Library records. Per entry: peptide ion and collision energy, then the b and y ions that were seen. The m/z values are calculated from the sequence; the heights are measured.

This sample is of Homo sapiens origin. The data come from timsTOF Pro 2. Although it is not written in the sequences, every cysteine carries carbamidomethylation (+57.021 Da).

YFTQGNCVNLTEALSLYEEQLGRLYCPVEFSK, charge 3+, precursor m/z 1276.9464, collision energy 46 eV
m/z = 540.245; intensity = 493; annotation = b4,
m/z = 706.377; intensity = 743; annotation = y6,
m/z = 711.310; intensity = 271; annotation = b6,
m/z = 866.408; intensity = 368; annotation = y7,
m/z = 871.340; intensity = 139; annotation = b7,
m/z = 970.409; intensity = 368; annotation = b8,
m/z = 1029.471; intensity = 285; annotation = y8,
m/z = 1166.088; intensity = 1000; annotation = y19(2+),
m/z = 1201.607; intensity = 597; annotation = y20(2+),
m/z = 1316.652; intensity = 424; annotation = y22(2+)

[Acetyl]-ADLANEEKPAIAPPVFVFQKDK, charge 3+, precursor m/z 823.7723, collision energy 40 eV
m/z = 342.166; intensity = 539; annotation = b3,
m/z = 413.203; intensity = 568; annotation = b4,
m/z = 505.743; intensity = 515; annotation = b9(2+),
m/z = 554.313; intensity = 302; annotation = y9(2+),
m/z = 602.840; intensity = 935; annotation = y10(2+),
m/z = 633.322; intensity = 1000; annotation = b12(2+),
m/z = 638.358; intensity = 509; annotation = y11(2+),
m/z = 656.289; intensity = 763; annotation = b6,
m/z = 665.362; intensity = 609; annotation = y5,
m/z = 730.419; intensity = 314; annotation = y13(2+),
m/z = 778.945; intensity = 473; annotation = y14(2+),
m/z = 785.331; intensity = 509; annotation = b7,
m/z = 842.993; intensity = 355; annotation = y15(2+),
m/z = 853.443; intensity = 112; annotation = b16(2+),
m/z = 911.499; intensity = 687; annotation = y7,
m/z = 1010.567; intensity = 414; annotation = y8,
m/z = 1029.057; intensity = 627; annotation = y18(2+),
m/z = 1064.575; intensity = 456; annotation = y19(2+),
m/z = 1081.516; intensity = 604; annotation = b10,
m/z = 1107.620; intensity = 473; annotation = y9,
m/z = 1194.600; intensity = 426; annotation = b11,
m/z = 1204.672; intensity = 468; annotation = y10,
m/z = 1265.637; intensity = 118; annotation = b12,
m/z = 1275.710; intensity = 456; annotation = y11

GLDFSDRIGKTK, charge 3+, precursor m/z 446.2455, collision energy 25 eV
m/z = 248.160; intensity = 193; annotation = y2,
m/z = 433.208; intensity = 255; annotation = b4,
m/z = 433.277; intensity = 177; annotation = y4,
m/z = 452.764; intensity = 445; annotation = y8(2+),
m/z = 526.298; intensity = 385; annotation = y9(2+),
m/z = 546.361; intensity = 213; annotation = y5,
m/z = 583.812; intensity = 1000; annotation = y10(2+),
m/z = 702.462; intensity = 85; annotation = y6,
m/z = 791.368; intensity = 205; annotation = b7,
m/z = 817.489; intensity = 205; annotation = y7,
m/z = 904.521; intensity = 170; annotation = y8

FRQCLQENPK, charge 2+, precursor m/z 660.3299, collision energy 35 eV
m/z = 244.166; intensity = 1000; annotation = y2,
m/z = 358.208; intensity = 460; annotation = y3,
m/z = 432.235; intensity = 587; annotation = b3,
m/z = 592.266; intensity = 516; annotation = b4,
m/z = 615.310; intensity = 413; annotation = y5,
m/z = 705.350; intensity = 825; annotation = b5,
m/z = 833.409; intensity = 444; annotation = b6,
m/z = 888.424; intensity = 444; annotation = y7,
m/z = 962.451; intensity = 262; annotation = b7,
m/z = 1016.483; intensity = 540; annotation = y8,
m/z = 1076.494; intensity = 238; annotation = b8

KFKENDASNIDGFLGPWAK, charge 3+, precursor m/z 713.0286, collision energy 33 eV
m/z = 460.727; intensity = 391; annotation = b8(2+),
m/z = 501.282; intensity = 406; annotation = y4,
m/z = 517.749; intensity = 426; annotation = b9(2+),
m/z = 552.298; intensity = 614; annotation = y10(2+),
m/z = 558.303; intensity = 470; annotation = y5,
m/z = 574.291; intensity = 535; annotation = b10(2+),
m/z = 631.804; intensity = 1000; annotation = b11(2+),
m/z = 660.315; intensity = 881; annotation = b12(2+),
m/z = 671.388; intensity = 624; annotation = y6,
m/z = 762.378; intensity = 248; annotation = b6,
m/z = 790.391; intensity = 579; annotation = b14(2+),
m/z = 818.456; intensity = 431; annotation = y7,
m/z = 833.415; intensity = 634; annotation = b7,
m/z = 875.477; intensity = 629; annotation = y8,
m/z = 920.447; intensity = 322; annotation = b8,
m/z = 960.468; intensity = 634; annotation = b17(2+),
m/z = 990.504; intensity = 450; annotation = y9,
m/z = 1034.490; intensity = 332; annotation = b9,
m/z = 1217.631; intensity = 297; annotation = y11,
m/z = 1319.623; intensity = 302; annotation = b12

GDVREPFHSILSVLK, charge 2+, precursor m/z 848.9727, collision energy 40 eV
m/z = 359.265; intensity = 552; annotation = y3,
m/z = 559.381; intensity = 743; annotation = y5,
m/z = 759.497; intensity = 810; annotation = y7,
m/z = 801.389; intensity = 943; annotation = b7,
m/z = 1138.564; intensity = 543; annotation = b10,
m/z = 1251.648; intensity = 495; annotation = b11,
m/z = 1338.680; intensity = 190; annotation = b12,
m/z = 1437.749; intensity = 1000; annotation = b13